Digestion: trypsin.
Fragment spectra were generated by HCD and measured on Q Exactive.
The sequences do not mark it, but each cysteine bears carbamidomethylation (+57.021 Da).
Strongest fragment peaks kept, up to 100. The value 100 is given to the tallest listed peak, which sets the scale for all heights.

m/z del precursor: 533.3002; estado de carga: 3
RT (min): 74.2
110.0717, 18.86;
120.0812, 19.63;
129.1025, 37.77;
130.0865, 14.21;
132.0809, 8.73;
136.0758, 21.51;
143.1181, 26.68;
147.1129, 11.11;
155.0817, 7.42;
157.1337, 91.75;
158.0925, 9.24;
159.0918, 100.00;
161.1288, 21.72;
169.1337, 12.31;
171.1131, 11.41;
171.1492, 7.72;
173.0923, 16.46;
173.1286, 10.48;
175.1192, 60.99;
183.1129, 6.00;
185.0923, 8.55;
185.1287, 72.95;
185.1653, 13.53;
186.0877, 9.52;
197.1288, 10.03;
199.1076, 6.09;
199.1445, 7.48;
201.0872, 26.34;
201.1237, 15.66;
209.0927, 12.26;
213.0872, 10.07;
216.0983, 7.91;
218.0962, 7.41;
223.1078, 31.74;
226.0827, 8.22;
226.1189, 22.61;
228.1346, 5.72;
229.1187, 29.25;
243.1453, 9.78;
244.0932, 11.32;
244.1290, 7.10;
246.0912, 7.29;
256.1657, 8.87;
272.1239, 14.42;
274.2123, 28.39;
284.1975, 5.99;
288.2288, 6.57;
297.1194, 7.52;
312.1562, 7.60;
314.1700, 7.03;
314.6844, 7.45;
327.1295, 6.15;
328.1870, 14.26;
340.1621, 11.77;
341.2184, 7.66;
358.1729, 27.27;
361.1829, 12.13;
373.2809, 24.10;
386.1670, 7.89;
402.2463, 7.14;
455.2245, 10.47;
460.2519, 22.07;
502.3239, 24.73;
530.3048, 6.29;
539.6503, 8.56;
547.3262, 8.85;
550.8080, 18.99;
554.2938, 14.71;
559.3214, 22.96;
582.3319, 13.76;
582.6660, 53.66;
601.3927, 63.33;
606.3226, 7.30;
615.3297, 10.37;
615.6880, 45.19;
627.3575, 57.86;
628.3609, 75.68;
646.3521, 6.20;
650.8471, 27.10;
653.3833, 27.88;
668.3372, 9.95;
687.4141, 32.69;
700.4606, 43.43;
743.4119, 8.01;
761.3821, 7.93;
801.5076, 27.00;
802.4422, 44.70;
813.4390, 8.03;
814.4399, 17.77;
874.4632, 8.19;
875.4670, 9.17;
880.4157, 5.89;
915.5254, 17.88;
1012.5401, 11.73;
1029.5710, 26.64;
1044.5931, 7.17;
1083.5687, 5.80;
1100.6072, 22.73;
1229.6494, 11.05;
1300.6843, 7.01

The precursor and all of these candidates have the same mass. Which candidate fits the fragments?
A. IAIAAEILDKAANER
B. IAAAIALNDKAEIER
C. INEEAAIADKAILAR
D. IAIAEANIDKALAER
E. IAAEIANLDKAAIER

Candidate D. Ion matches (b and y): 7 for A, 3 for B, 2 for C, 13 for D and 10 for E.

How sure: good, 90%
Annotation: {"a2": 157.1337, "y1-17": 158.0925, "y1": 175.1192, "b2": 185.1287, "int. AIA": 256.1657, "int. AEA": 272.1239, "int. IAE": 314.1700, "y3-17": 358.1729, "int. AEAN": 386.1670, "y10^2": 550.8080, "y5": 559.3214, "y11-18^2": 606.3226, "y11^2": 615.3297, "y12^2": 650.8471, "y6": 687.4141, "y7": 802.4422, "y8": 915.5254, "y9-17": 1012.5401, "y9": 1029.5710, "y10": 1100.6072, "y11": 1229.6494, "y12": 1300.6843}